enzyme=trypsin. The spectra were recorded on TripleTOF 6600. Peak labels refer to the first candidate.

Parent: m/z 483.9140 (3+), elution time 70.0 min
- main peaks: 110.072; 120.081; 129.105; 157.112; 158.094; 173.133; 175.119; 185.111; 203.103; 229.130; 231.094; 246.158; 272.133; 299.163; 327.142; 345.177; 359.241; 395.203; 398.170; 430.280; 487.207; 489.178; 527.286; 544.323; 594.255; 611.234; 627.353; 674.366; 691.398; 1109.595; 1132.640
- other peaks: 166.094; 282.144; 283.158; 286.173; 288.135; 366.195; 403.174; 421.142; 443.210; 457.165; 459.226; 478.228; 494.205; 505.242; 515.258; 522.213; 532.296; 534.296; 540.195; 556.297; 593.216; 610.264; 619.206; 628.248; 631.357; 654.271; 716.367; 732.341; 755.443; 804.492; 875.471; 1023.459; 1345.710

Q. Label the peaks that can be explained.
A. imm F at 120.081, y1-NH3+ at 158.094, y1+ at 175.119, a2+ at 203.103, y2-NH3+ at 229.130, b2+ at 231.094, y2+ at 246.158, y3+ at 359.241, y4+ at 430.280, b4-NH3+ at 457.165, y5+ at 544.323, y6-NH3+ at 674.366, y6+ at 691.398

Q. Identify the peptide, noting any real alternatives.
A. TENETALFNALAR (99%)

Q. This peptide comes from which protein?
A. DUF5926 domain-containing protein (Cgl2906, Q8NLN4), residues 214 to 226.

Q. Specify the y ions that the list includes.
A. y1, y2, y3, y4, y5 and y6.

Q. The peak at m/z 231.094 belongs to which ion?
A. What appears at m/z 231.094 is b2+, namely the first 2 residues (TE), charge 1+.